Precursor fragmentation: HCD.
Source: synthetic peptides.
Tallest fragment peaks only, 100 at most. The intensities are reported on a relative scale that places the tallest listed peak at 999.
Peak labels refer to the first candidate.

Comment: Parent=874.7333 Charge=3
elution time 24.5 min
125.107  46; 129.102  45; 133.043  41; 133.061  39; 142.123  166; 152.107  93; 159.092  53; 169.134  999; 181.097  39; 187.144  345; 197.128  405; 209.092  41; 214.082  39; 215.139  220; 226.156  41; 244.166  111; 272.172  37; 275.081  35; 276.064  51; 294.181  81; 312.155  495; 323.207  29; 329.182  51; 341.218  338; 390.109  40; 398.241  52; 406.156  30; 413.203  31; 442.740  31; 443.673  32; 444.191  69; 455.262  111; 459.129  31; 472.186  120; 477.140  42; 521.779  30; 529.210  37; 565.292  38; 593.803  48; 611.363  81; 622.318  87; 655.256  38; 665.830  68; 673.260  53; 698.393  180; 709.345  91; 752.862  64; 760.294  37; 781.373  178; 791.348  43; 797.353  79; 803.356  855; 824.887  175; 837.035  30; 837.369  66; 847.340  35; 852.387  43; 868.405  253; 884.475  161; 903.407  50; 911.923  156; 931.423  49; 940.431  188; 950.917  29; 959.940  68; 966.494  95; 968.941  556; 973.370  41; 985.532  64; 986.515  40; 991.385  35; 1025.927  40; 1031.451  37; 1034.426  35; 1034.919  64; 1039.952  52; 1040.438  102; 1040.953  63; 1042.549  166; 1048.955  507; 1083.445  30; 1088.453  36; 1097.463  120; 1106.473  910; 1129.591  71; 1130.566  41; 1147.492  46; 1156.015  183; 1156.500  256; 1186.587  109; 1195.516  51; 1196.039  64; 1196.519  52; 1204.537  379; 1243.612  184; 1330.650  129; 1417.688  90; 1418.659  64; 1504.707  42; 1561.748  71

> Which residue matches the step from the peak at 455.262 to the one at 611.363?
The peaks are 156.101 apart, matching arginine (R) with residue mass 156.101.

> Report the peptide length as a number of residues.
A total of 28 residues.

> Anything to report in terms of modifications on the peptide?
Yes, the following: carbamidomethylation on C6.

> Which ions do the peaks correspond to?
244.166 y2, 341.218 y3, 398.241 y4, 455.262 y5, 611.363 y6, 698.393 y7, 884.475 y8, 442.740 y8^2+, 985.532 y9, 1042.549 y10, 521.779 y10^2+, 1129.591 y11, 565.292 y11^2+, 1186.587 y12, 593.803 y12^2+, 1243.612 y13, 622.318 y13^2+, 1330.650 y14, 665.830 y14^2+, 1417.688 y15, 709.345 y15^2+, 1504.707 y16, 752.862 y16^2+, 1561.748 y17, 781.373 y17^2+, 824.887 y18^2+, 868.405 y19^2+, 911.923 y20^2+, 940.431 y21^2+, 968.941 y22^2+, 1048.955 y23^2+, 1106.473 y24^2+, 1156.015 y25^2+, 1204.537 y26^2+, 803.356 y26^3+, 837.035 y27^3+, 215.139 b2, 129.102 y1-H2O, 226.156 y2-H2O, 323.207 y3-H2O, 903.407 y20-NH3^2+, 931.423 y21-H2O^2+, 959.940 y22-H2O^2+, 1039.952 y23-H2O^2+, 1040.438 y23-NH3^2+, 1097.463 y24-H2O^2+, 1147.492 y25-NH3^2+, 1195.516 y26-H2O^2+, 197.128 b2-H2O, 294.181 b3-H2O, 187.144 a2, 275.081 int(C[+57.0215]GG), 276.064 int(DC[+57.0215]), 312.155 int(PVD), 390.109 int(DC[+57.0215]GG), 413.203 int(TPVD), 472.186 int(PVDC[+57.0215]), 529.210 int(PVDC[+57.0215]G), 133.043 imm C(cam), 159.092 imm W, 837.369 y27^3+ isotope

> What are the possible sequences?
LTPVDC[+57.0215]GGSSSGSSSGGSGTWSRGGPPK (0.99)